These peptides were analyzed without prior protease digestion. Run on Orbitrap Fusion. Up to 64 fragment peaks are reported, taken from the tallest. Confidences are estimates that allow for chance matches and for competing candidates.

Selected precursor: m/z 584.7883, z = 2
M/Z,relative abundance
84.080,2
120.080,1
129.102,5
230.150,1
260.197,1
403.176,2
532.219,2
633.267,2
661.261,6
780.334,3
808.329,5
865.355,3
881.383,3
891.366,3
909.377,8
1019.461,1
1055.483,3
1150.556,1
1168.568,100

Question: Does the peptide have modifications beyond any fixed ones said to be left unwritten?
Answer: Negative.

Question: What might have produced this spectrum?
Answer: RMDEEFTKI 0.99

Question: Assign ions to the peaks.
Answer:
- y2 +KI, 260.197
- b3 +RMD, 403.176
- b4 +E, 532.219
- b5 +E, 661.261
- b6 +F, 808.329
- b7 +T, 909.377
- b7-H2O, 891.366
- b8-H2O, 1019.461
- a5, 633.267
- a6, 780.334
- a7, 881.383
- p, 1168.568
- imm(K-NH3), 84.080
- imm(F), 120.080